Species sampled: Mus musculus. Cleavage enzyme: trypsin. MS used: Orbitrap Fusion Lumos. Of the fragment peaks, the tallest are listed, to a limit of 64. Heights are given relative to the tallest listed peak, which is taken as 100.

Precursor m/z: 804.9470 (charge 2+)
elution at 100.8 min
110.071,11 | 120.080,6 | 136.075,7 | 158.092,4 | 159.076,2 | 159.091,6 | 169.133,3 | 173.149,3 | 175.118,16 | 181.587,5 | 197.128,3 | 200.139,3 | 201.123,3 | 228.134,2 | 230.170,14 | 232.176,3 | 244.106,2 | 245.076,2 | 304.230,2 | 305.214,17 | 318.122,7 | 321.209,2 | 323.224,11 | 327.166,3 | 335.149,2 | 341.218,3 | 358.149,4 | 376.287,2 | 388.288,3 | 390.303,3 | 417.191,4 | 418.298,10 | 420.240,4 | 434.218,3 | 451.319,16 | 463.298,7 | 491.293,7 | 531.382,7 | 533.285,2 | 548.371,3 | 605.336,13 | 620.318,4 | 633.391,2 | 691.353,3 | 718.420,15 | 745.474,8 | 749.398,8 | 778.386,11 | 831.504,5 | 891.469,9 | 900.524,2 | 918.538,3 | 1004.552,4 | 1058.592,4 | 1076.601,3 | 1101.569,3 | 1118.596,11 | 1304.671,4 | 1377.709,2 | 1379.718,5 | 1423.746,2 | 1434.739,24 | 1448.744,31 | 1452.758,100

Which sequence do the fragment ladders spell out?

From precursor m/z 804.9470 and charge 2+, the neutral mass comes to 1607.879 Da.

y ladder (C-terminus first), start = water + proton (19.018):
y1 175.118: +156.100 = R
y2 335.149: +160.031 = C(+57.02)
y3 434.218: +99.069 = V
y4 533.285: +99.067 = V
y5 620.318: +87.033 = S
y6 691.353: +71.035 = A
y7 778.386: +87.033 = S
y8 891.469: +113.083 = L/I
y9 1004.552: +113.083 = L/I
y10 1118.596: +114.044 = N
Step from the final y ion to the whole peptide (MH+): 490.29 = W with the terminal +304.21

For the b series, read from the N-terminus and start from a proton (1.007):
b1 491.293: +490.286 = W with the terminal +304.21
b2 605.336: +114.043 = N
b3 718.420: +113.084 = L/I
b4 831.504: +113.084 = L/I
b5 918.538: +87.034 = S
b7 1076.601: +158.063 = possibly A + S, or G + T (order not shown)

Peptide: [+304.2071]-WNLISASVVC[+57.0215]R | calculated mass: 1607.878 Da. The mass differences alone cannot distinguish L from I.

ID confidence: 0.99
Matched peaks:
whole tag 305.214
y1 175.118
b3 718.420
b2 605.336
y7 778.386
y10 1118.596
y8 891.469
y2-NH3 318.122
a1 463.298
b1 491.293
immonium W 159.091
b4 831.504
y9 1004.552
y5 620.318
b7-H2O 1058.592
y1-NH3 158.092
y3-NH3 417.191
y10-NH3 1101.569
y3 434.218
int(NLI) 341.218
y6 691.353
b7 1076.601
b5 918.538
y4 533.285
y2 335.149
b5-H2O 900.524